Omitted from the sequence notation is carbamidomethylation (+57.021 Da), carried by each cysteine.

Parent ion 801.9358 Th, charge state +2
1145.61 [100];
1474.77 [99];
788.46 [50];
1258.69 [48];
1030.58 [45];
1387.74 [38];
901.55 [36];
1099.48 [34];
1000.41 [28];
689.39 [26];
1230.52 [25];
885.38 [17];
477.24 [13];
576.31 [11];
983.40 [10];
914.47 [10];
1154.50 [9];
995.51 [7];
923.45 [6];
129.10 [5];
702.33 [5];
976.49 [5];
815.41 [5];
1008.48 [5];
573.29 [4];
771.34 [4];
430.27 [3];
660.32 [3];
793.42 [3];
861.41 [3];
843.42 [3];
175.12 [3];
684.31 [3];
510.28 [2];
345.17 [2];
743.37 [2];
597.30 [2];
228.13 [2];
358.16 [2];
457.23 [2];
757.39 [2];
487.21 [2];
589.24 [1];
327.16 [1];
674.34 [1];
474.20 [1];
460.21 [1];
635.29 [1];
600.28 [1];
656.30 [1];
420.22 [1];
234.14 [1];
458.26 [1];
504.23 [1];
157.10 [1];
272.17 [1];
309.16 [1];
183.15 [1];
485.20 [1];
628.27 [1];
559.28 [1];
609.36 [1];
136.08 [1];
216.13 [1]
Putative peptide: KSEIDEIVLVGGSTR (0.99)
PTMs: none | Molecular formula: C68H119N19O25 | Error: -3.4 ppm | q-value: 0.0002 | Protein: Uncharacterized protein (PPAR00522_LOCUS9605, A0A7S0UZ16)
Peak identities: 175.12 y1, 420.22 y4, 477.24 y5, 576.31 y6, 689.39 y7, 788.46 y8, 901.55 y9, 1030.58 y10, 1145.61 y11, 1258.69 y12, 1387.74 y13, 1474.77 y14, 216.13 b2, 345.17 b3, 458.26 b4, 573.29 b5, 702.33 b6, 815.41 b7, 914.47 b8, 460.21 y5-NH3, 559.28 y6-NH3, 327.16 b3-H2O, 684.31 b6-H2O, 430.27 a4, 793.42 precursor-NH3++, 129.10 int(VG-CO), 157.10 int(VG), 358.16 int(EID), 457.23 int(DEIV)

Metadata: The sample was sourced from Polytomella sp. SAG 198.80. Sample details: strain: SAG 198.80; material: cells; medium: HBP medium with butyrate (1 gC/L); time: exponential growth phase. Peptides were produced with trypsin as the protease. Measurements were performed with Q Exactive HF as the instrument.